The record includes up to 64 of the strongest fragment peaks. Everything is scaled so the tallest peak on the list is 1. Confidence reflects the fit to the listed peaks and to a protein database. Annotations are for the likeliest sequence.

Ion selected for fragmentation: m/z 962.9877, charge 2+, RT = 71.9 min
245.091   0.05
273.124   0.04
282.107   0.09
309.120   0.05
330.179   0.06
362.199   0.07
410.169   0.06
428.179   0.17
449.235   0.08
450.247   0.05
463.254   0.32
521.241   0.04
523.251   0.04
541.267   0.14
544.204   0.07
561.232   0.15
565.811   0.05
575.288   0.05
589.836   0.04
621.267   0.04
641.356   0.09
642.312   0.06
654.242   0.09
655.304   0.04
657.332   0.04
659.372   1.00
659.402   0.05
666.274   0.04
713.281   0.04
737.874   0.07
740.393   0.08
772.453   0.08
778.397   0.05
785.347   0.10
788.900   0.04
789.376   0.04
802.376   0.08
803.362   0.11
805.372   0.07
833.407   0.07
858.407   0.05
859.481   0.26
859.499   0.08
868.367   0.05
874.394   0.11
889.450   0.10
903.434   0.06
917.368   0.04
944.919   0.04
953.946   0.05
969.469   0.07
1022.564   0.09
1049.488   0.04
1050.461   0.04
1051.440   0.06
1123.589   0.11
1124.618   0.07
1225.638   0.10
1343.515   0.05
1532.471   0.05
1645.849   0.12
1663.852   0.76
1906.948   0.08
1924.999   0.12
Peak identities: y3 +NTK = 362.199, y4 +T = 463.254, y6 +PV = 659.372, y7 +I = 772.453, y8 +S = 859.481, y9 +Y = 1022.564, y10 +T = 1123.589, y15 = 1663.852, y16 2+ +N = 889.450, b5 = 561.232, b7 +QI = 802.376, b8 +T = 903.434, y6-H2O = 641.356, y15-H2O = 1645.849, b2-NH3 = 245.091, b5-NH3 = 544.204, b7-NH3 = 785.347, internal-PDSQ = 428.179, internal-PDSQIT = 642.312
First choice: FNPDSQITYSIPVTNTK
Match confidence: almost certain
Mods: none | Molecular formula: C86H133N21O29 | Error: +1.6 ppm | Matched intensity: 58% | Bonds covered: 10 of 16 | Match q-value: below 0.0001 | Organism: Schizosaccharomyces pombe | Precursor neutral mass: 1923.961 Da | Order not shown by the fragments: P3-S5, Q6-I7, P12-V13, N15-K17

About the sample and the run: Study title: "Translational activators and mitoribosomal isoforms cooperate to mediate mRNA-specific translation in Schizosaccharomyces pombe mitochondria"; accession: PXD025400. The sample was obtained from Schizosaccharomyces pombe 927. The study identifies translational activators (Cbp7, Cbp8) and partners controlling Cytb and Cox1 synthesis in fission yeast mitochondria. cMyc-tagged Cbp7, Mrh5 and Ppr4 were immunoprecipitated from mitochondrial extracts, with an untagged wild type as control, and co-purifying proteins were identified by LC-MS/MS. Recorded for this sample: material: mitochondria; extract: anti-cMyc immunoprecipitate. Proteolysis was carried out with trypsin. Mass spectrometer: timsTOF Pro.